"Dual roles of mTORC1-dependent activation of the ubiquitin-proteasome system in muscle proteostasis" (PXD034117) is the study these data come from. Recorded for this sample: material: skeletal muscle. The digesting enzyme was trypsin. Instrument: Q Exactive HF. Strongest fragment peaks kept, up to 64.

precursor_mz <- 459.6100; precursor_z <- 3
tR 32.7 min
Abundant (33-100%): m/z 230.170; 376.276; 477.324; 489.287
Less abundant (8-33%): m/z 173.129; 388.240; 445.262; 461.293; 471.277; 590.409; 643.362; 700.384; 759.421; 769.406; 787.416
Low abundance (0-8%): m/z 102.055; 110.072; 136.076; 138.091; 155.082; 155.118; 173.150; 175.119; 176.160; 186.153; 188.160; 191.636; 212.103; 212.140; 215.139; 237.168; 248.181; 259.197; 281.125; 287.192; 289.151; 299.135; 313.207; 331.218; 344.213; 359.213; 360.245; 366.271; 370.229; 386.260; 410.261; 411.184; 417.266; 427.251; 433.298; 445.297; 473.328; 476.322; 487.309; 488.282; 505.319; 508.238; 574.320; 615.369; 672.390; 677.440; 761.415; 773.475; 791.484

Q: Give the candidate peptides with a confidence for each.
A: [TMT6plex]-AGDLNSITK[TMT6plex]
Confidence: near certain, 98%

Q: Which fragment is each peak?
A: y2+ 477.32; y1+ 376.28; cleaved tag 230.17; b5+ 700.38; a6+ 759.42; a3+ 445.26; b6-H2O+ 769.41; b6+ 787.42; y3+ 590.41; a5+ 672.39; y3-NH3++ 287.19; y5+ 791.48; y4+ 677.44; y5-H2O+ 773.48

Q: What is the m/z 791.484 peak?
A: m/z: 791.484 | Ion: y5+ | Description: the last 5 residues (NSITK), charge 1+

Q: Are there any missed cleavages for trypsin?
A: None present.